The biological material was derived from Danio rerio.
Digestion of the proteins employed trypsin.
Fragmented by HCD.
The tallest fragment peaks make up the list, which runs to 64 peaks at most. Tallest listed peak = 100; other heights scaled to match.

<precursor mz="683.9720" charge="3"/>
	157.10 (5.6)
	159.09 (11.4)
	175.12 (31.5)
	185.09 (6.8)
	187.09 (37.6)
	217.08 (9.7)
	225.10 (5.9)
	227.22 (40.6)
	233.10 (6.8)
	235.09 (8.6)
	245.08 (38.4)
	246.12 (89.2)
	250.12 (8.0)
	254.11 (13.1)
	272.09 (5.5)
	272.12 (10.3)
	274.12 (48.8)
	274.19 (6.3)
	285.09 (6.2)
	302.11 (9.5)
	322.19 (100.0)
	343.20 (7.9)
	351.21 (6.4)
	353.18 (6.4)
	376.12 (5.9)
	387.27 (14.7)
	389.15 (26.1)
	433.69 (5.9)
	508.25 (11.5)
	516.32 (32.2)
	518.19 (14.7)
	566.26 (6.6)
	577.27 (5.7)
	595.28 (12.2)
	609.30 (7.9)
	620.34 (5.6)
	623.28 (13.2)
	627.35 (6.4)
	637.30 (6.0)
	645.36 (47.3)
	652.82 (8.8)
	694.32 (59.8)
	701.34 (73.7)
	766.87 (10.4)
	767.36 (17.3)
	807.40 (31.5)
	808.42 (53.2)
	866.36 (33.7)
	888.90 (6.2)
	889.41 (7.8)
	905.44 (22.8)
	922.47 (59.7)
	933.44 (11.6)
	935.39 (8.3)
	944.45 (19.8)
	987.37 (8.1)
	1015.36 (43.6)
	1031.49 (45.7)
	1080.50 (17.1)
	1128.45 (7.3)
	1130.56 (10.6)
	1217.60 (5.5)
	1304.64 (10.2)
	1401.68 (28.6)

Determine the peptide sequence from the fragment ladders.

The 3+ precursor at m/z 683.9720 corresponds to a neutral mass of 2048.894 Da.

Series: y; read from: C-terminus; start: water plus a proton (19.018):
y1 175.12: +156.10 = R
y2 322.19: +147.07 = F
y4 566.26: +244.07 = a gap that may be D + E, or M(+15.99) + P (this step gives no order)
y5 637.30: +71.04 = A
y6 694.32: +57.02 = G
y7 807.40: +113.08 = L/I
y8 944.45: +137.05 = H
y9 1031.49: +87.04 = S
y10 1130.56: +99.07 = V
y11 1217.60: +87.04 = S
y12 1304.64: +87.04 = S
y13 1401.68: +97.04 = P
Taking the last y ion from MH+ leaves 648.22 = an unread stretch

b-ion ladder, read starting at the N-terminus, from a single proton (1.007):
b2 274.12: +273.11 = a gap that may be S + W (this step gives no order)
b3 389.15: +115.03 = D
b4 518.19: +129.04 = E

Joining the ladders at b 518.19 and y 1401.68: 131.04 = M

Sequence with mass gaps: <273.11>DEMPSSVSHLGA<244.07>FR. L is written for L/I.

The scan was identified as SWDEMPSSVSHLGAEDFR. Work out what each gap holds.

273.11: SW, 273.111 by calculation
244.07: ED, 244.070 by calculation
The whole peptide comes to 2048.890 Da, against 2048.894 measured.

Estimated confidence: confident
Assigned peaks: 175.12 y1 | 322.19 y2 | 566.26 y4 | 637.30 y5 | 694.32 y6 | 807.40 y7 | 944.45 y8 | 1031.49 y9 | 1130.56 y10 | 1217.60 y11 | 609.30 y11++ | 1304.64 y12 | 652.82 y12++ | 1401.68 y13 | 701.34 y13++ | 766.87 y14++ | 888.90 y16++ | 274.12 b2 | 389.15 b3 | 518.19 b4 | 246.12 a2 | 157.10 internal PS-CO | 185.09 internal PS | 217.08 internal DE-CO | 225.10 internal SH | 245.08 internal DE | 254.11 internal PSS-H2O | 272.12 internal PSS | 302.11 internal WD | 376.12 internal DEM | 595.28 internal PSSVSH | 159.09 Imm-W | 767.36 y14++ 13C | 889.41 y16++ 13C